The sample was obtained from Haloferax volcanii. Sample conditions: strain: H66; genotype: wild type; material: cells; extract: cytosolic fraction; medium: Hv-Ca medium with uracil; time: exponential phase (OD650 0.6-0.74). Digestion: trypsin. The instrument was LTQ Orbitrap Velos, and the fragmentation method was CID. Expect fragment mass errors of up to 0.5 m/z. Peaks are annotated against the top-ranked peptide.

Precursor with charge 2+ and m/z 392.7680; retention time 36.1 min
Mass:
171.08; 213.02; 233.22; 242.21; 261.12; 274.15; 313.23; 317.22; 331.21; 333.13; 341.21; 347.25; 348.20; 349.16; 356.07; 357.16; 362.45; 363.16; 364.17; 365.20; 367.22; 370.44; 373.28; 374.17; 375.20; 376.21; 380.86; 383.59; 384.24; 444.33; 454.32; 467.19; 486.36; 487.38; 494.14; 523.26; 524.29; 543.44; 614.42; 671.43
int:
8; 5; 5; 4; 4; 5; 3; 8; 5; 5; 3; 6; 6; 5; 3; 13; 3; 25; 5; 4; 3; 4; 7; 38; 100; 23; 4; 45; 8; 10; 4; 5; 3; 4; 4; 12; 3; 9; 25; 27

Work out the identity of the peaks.
b2 at 171.08, b3 at 242.21, y3 at 331.21, b4 at 341.21, parent-H2O 2+ at 383.59, y4 at 444.33, b5 at 454.32, y5 at 543.44, y6 at 614.42, y7 at 671.43

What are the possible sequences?
LGAVLIAK
P(correct): 0.99

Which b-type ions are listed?
b2, b3, b4 and b5.

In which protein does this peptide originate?
A-type ATP synthase subunit I (FQA18_05205, A0A6C0UN68), residues 603 to 610; number of other genes with the same peptide: 1.

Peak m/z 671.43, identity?
The identity of the m/z 671.43 peak is y7: the last 7 residues (GAVLIAK), charge 1+.

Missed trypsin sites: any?
It has none.